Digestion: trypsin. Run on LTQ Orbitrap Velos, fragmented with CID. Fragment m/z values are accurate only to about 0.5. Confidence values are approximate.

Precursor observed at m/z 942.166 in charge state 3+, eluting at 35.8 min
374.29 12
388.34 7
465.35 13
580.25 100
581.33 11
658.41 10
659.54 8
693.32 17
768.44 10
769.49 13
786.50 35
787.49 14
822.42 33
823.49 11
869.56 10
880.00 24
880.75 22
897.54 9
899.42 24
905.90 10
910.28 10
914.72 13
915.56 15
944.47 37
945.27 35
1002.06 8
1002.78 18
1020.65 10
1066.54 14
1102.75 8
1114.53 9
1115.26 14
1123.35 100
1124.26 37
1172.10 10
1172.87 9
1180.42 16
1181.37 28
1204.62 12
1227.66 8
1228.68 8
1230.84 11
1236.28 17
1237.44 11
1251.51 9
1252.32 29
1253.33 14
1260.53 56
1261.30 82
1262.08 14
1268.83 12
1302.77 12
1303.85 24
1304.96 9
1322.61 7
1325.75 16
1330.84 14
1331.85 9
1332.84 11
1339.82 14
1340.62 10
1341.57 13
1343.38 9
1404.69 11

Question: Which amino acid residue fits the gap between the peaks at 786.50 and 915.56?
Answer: The spacing comes out at 129.06. That corresponds to glutamate (E), residue mass 129.04.

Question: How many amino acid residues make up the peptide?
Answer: It contains 19 residues.

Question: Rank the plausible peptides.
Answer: [+304.2054]-C[+57.0215]DLEDERVVGK[+304.2054]EQGQNLAR
Match confidence: 0.99

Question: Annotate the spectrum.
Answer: 658.41 (y6) | 786.50 (y7) | 915.56 (y8) | 1404.69 (y10) | 880.00 (y13²⁺) | 944.47 (y14²⁺) | 1002.06 (y15²⁺) | 1123.35 (y17²⁺) | 465.35 (b1) | 580.25 (b2) | 693.32 (b3) | 822.42 (b4) | 1066.54 (b6) | 1325.75 (b18²⁺) | 768.44 (y7-H2O) | 897.54 (y8-H2O) | 1204.62 (b7-H2O) | 581.33 (b2+i) | 787.49 (y7+i) | 823.49 (b4+i)